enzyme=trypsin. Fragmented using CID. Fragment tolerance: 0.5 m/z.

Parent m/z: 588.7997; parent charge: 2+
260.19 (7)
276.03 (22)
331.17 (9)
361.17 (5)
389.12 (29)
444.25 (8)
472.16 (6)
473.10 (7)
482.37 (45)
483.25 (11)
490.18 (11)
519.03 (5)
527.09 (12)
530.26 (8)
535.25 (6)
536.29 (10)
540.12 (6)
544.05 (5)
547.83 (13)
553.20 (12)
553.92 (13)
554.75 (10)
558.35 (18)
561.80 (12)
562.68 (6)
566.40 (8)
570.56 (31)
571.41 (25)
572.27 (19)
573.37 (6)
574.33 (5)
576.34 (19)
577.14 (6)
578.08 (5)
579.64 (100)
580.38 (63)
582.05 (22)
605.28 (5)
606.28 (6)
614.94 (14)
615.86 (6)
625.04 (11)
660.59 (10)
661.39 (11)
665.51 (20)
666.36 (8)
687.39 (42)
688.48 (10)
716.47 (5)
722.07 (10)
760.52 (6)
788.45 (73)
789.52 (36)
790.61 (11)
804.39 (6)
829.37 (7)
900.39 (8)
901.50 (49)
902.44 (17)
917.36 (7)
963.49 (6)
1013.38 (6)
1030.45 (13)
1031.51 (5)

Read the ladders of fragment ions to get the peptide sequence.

The precursor m/z of 588.7997 at charge 2+ translates to a neutral mass of 1175.585 Da.

y series, C-terminal end first, starting from the mass of water plus a proton (19.018):
y2 260.19: +241.17 = maybe K/Q + L/I; order not shown
y3 331.17: +70.98 = A
y4 444.25: +113.08 = L/I
y5 558.35: +114.10 = N
y6 687.39: +129.04 = E
y7 788.45: +101.06 = T
y8 901.50: +113.05 = L/I
Final y -> MH+: 275.09 = maybe C(+57.02) + D, or F + K/Q, or K/Q + M(+15.99); order not shown

Stepping through the b ions from the N-terminus, beginning from a proton (1.007):
b2 276.03: +275.02 = maybe C(+57.02) + D, or F + K/Q, or K/Q + M(+15.99); order not shown
b3 389.12: +113.09 = L/I
b4 490.18: +101.06 = T
b(n) 917.36: +427.18 = a gap that this step does not resolve
b(n) 1030.45: +113.09 = L/I
Last b ion to MH+ minus water: 128.13 = K/Q

Sequence with mass gaps: <275.02>LTENLAL(K/Q). L = Leu or Ile.

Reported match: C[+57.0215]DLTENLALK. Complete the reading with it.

Gap 275.02 -> C[+57.0215]D (275.058)
The peptide's calculated mass is 1175.586 Da.

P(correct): 99%
Matched peaks: 260.19 [y2], 331.17 [y3], 444.25 [y4], 558.35 [y5], 687.39 [y6], 788.45 [y7], 901.50 [y8], 276.03 [b2], 389.12 [b3], 490.18 [b4], 917.36 [b8], 1030.45 [b9], 472.16 [b4-H2O], 473.10 [b4-NH3], 829.37 [b7-NH3], 900.39 [b8-NH3], 1013.38 [b9-NH3], 361.17 [a3], 579.64 [p-H2O^2], 688.48 [y6 isotope], 789.52 [y7 isotope], 902.44 [y8 isotope], 1031.51 [b9 isotope]